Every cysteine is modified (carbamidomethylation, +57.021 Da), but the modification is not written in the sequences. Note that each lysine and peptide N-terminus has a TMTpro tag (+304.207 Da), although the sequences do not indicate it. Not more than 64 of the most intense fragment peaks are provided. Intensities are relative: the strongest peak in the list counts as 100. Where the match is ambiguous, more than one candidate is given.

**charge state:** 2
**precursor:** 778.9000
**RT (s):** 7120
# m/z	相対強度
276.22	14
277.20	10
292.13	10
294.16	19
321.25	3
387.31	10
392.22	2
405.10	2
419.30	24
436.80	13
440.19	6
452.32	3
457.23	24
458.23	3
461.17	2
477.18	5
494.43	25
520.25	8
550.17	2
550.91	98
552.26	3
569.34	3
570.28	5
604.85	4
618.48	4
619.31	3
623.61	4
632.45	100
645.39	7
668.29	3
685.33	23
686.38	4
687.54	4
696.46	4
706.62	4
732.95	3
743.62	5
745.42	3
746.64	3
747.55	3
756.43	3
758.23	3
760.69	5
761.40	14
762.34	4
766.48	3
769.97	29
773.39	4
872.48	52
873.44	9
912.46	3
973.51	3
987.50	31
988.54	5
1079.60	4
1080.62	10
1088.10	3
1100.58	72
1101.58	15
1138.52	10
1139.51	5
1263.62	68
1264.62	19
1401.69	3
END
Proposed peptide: NPEQVDLYQF (confidence 99%)
Molecular formula: C65[13C]7H106N14[15N]2O22
Calculated mass: 1555.7843 Da
Precursor error: +0.7 ppm
Taxon: Homo sapiens
Observed mass: 1555.785 Da
Peptide ends: one end was not made by the enzyme
Peak labels: y2-H2O = 276.22, y2 = 294.16, b1 = 419.30, y3-NH3 = 440.19, y3 = 457.23, y3 iso1 = 458.23, y4-H2O = 552.26, y4 = 570.28, b3 = 645.39, y5-NH3 = 668.29, y5 = 685.33, y5 iso1 = 686.38, a4 = 745.42, b4-NH3 = 756.43, y6-H2O = 766.48, prec-H2O²⁺ = 769.97, b4 = 773.39, b5 = 872.48, b5 iso1 = 873.44, y7 = 912.46, b6 = 987.50, b6 iso1 = 988.54, b7 = 1100.58, b7 iso1 = 1101.58, y9 = 1138.52, y9 iso1 = 1139.51, b8 = 1263.62, b8 iso1 = 1264.62

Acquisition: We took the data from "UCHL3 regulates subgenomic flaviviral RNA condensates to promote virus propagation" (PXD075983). The sample comes from Homo sapiens. Sample conditions: strain: HEK293; material: streptavidin pulldown of cell lysate; extract: biotinylated proteins (BASU proximity labelling, streptavidin enrichment); mixed conditions: ZIKV sfRNA-BoxB or control RNA motif, Zika virus or mock infection. Protease: trypsin. The instrument in this experiment was Q Exactive HF; ions were fragmented by CID. The fragment scans are low resolution (about ±0.5 m/z).